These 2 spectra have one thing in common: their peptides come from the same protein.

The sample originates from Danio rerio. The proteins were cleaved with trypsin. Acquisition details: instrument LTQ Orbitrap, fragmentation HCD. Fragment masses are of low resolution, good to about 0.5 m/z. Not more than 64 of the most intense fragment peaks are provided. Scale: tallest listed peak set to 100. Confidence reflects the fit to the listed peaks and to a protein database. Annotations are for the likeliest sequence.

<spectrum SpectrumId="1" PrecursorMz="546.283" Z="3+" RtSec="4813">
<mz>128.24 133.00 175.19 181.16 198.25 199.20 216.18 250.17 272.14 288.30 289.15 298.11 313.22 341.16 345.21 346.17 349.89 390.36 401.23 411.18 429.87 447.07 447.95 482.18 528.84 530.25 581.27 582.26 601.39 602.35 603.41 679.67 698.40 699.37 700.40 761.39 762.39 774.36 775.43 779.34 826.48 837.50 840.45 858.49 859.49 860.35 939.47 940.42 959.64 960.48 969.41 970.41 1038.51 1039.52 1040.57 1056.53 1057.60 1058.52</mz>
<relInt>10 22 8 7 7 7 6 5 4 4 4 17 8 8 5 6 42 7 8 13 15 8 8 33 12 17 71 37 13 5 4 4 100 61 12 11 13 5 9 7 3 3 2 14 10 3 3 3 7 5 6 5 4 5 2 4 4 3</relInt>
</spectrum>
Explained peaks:
mz,ion
175.19,y1+ +R
288.30,y2+ +L
401.23,y3+ +L
530.25,y4+ +E
601.39,y5+ +A
698.40,y6+ +P
349.89,y6++
858.49,y7+ +C[Carbamidomethyl]
429.87,y7++
1056.53,y9+ +PT
528.84,y9++
298.11,b2+ +HC[Carbamidomethyl]
411.18,b3+ +I
482.18,b4+ +A
581.27,b5+ +V
779.34,b7+ +PT
390.36,b7++
939.47,b8+ +C[Carbamidomethyl]
840.45,y7-H2O+
1038.51,y9-H2O+
1039.52,y9-NH3+
761.39,b7-H2O+
602.35,y5+ M+1
1040.57,y9-NH3+ M+1
Interpretation: HC[Carbamidomethyl]IAVPTC[Carbamidomethyl]PAELLR, 99%

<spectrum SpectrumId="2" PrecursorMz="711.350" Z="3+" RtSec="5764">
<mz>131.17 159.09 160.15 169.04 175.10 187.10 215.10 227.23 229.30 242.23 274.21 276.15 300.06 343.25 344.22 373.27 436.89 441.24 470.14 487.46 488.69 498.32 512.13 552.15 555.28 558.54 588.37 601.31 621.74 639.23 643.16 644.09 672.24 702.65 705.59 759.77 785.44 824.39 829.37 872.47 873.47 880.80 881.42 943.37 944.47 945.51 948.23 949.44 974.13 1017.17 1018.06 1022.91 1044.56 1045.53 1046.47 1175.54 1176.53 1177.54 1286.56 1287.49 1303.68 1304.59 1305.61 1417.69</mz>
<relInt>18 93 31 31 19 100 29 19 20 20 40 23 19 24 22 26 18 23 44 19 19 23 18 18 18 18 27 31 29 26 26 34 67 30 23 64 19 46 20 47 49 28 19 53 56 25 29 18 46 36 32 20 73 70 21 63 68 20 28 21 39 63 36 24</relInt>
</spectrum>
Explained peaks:
mz,ion
276.15,y2+ +EK
470.14,y3+ +H[Carbamidomethyl]
601.31,y4+ +M
672.24,y5+ +A
785.44,y6+ +L
872.47,y7+ +S
436.89,y7++
943.37,y8+ +A
1044.56,y9+ +T
1175.54,y10+ +M
588.37,y10++
1303.68,y11+ +Q
759.77,y13++ +TI
824.39,y14++ +E
880.80,y15++ +L
1017.17,y18++ +SAD
187.10,b2+ +VS
373.27,b4+ +AD
829.37,b8+
1286.56,y11-NH3+
621.74,b12-H2O++
159.09,a2+
705.59,p-H2O+++
1287.49,y11-NH3+ M+1
Interpretation: VSADLETIQMTASLAMH[Carbamidomethyl]EK, 85% or another sequence or form, 15%

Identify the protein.
Vitellogenin 4 precursor (vtg4, A0A8M1NAN4).

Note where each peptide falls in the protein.
VSADLETIQMTASLAMHEK (406-424), HCIAVPTCPAELLR (446-459).

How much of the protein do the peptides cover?
Covered residues: 33/1358 (2%).